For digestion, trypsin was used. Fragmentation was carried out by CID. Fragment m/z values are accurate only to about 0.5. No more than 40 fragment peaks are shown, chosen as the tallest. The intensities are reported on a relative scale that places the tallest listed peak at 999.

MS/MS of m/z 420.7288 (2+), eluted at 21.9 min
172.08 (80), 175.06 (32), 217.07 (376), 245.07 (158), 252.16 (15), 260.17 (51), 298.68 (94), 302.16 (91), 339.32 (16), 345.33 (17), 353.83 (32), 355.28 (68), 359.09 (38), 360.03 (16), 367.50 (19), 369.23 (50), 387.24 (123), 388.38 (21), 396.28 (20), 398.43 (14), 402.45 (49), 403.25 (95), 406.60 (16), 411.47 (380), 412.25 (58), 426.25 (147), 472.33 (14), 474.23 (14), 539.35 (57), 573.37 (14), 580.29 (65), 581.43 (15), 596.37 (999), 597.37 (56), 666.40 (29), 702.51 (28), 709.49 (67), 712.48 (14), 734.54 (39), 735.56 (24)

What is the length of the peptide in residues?
Number of residues: 8.

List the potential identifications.
- MIGLGGHR | confident

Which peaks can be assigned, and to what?
175.06 y1 | 217.07 a2 | 245.07 b2 | 298.68 y6(2+) | 302.16 b3 | 355.28 y7(2+) | 369.23 y3 | 387.24 a4 | 411.47 prec-H2O(2+) | 426.25 y4 | 539.35 y5 | 596.37 y6 | 597.37 y6 iso1 | 666.40 b7 | 709.49 y7

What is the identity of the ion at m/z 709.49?
m/z 709.49 is assigned as y7, that is, the last 7 residues (IGLGGHR), charge 1+.

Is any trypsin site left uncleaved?
No, none.